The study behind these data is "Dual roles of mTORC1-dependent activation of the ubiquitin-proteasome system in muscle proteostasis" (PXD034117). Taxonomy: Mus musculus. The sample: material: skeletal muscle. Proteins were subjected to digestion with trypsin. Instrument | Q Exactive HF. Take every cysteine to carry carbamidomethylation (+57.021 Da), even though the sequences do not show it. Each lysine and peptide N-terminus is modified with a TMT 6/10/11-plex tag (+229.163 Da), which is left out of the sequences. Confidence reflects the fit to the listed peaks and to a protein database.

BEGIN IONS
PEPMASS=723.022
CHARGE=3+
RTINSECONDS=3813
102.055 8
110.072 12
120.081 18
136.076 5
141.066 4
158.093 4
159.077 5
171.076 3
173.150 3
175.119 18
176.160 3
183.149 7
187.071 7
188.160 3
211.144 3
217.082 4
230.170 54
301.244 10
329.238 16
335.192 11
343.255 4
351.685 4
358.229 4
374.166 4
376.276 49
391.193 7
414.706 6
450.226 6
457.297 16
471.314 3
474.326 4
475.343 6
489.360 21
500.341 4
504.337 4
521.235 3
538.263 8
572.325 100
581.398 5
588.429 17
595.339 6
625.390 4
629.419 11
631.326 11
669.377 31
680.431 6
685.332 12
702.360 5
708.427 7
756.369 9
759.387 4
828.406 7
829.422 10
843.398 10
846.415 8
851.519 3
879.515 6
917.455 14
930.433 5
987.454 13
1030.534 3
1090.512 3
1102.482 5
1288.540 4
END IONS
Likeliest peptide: VQDPPLGEDGSSAFFSER
ID confidence: 99%
Other possibilities: -
Modified residues: only the fixed ones
Chemical formula: C92[13C]4H144N23[15N]O33
Intensity explained: 59%
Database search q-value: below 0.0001
Source protein: Supervillin (Svil, Q8K4L3)
Protein positions: 200-217
Organism: Mus musculus
Neutral mass: 2166.044 Da
Annotated peaks: 102.055 Imm-E, 120.081 Imm-F, 141.066 internal SA-18, 158.093 y1-17, 159.077 internal SA, 175.119 y1, 183.149 internal PL-28, 187.071 internal GE, 211.144 internal PL, 217.082 internal SE, 230.170 whole tag, 301.244 a1, 329.238 b1, 374.166 y3-17, 391.193 y3, 457.297 b2, 521.235 y4-17, 538.263 y4, 572.325 b3, 669.377 b4, 685.332 y5, 756.369 y6, 843.398 y7, 851.519 a6, 879.515 b6, 930.433 y8, 987.454 y9, 1102.482 y10, 1288.540 y12